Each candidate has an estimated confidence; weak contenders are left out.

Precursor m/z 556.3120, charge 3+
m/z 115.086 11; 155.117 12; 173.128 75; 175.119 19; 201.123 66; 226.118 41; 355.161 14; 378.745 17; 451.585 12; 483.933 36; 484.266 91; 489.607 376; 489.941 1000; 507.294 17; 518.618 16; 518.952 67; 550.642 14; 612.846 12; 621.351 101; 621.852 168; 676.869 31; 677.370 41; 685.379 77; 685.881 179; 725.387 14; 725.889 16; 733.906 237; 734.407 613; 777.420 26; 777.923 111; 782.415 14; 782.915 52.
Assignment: LSPQEVQELQALRR
Assignment confidence: confident
PTMs: none
Monoisotopic mass: 1665.9162 Da
Precursor mass error: -1.2 ppm
Cleavages seen: 7 of 13
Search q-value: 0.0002
Order taken from the database: E5-V6, Q7-E8, L9-R13
Labelled peaks:
  175.119 y1
  378.745 y6 2+
  507.294 y8 2+
  621.351 y10 2+
  685.379 y11 2+
  733.906 y12 2+
  489.607 y12 3+
  777.420 y13 2+
  518.618 y13 3+
  201.123 b2
  676.869 y11-NH3 2+
  725.387 y12-NH3 2+
  173.128 a2
  355.161 int(PQE)
  677.370 y11-NH3 2+ iso1
  725.889 y12-NH3 2+ iso1

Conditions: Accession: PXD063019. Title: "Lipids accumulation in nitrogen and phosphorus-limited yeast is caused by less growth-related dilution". Species listed for the study: Yarrowia lipolytica and Rhodotorula toruloides. The sample: strain: IFO0880; material: cells; method: label-free data-dependent acquisition, Orbitrap Fusion Lumos. Enzymatic digestion was performed using trypsin. Peptides were fragmented with HCD.